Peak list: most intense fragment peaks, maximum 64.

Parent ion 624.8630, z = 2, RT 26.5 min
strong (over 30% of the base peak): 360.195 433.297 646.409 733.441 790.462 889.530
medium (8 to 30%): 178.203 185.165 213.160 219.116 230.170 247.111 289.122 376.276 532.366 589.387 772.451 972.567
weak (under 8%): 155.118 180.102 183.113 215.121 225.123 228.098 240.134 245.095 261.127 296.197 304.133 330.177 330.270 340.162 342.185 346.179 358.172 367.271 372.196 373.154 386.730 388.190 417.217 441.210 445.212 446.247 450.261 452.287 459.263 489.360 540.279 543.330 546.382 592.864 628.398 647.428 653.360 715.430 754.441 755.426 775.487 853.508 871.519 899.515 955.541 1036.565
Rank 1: VIM(+15.99)VGSGGVGK(+229.16) (0.99)
Elemental formula: C51[13C]4H98N13[15N]O16S; Theoretical neutral mass: 1247.7110 Da; Backbone bonds with an ion: 9 of 10; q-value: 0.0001; Neutral mass: 1247.711 Da
Assigned peaks: {"376.276": "y1", "433.297": "y2", "532.366": "y3", "589.387": "y4", "646.409": "y5", "733.441": "y6", "790.462": "y7", "889.530": "y8", "1036.565": "y9", "213.160": "b2", "360.195": "b3", "459.263": "b4", "715.430": "y6-H2O", "772.451": "y7-H2O", "386.730": "y7-H2O++", "871.519": "y8-H2O", "972.567": "y9-CH4SO", "296.197": "b3-CH4SO", "342.185": "b3-H2O", "452.287": "b5-CH4SO", "653.360": "b8-CH4SO", "185.165": "a2", "592.864": "prec-CH4SO++", "219.116": "M(+15.99)V-CO internal", "247.111": "M(+15.99)V internal", "261.127": "IM(+15.99) internal", "304.133": "M(+15.99)VG internal", "417.217": "IM(+15.99)VG internal", "230.170": "intact tag"}

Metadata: The origin of the sample is Mus musculus. Recorded for this sample: run type: fraction series; material: liver; genotype: Hlcs floxed; time: 24 h fasted; tmt mix: eGFP-injected control and iCre-injected Hlcs liver knockout; fraction: 2. The enzyme used for digestion was trypsin. Recorded with HCD fragmentation (instrument: Orbitrap Fusion Lumos).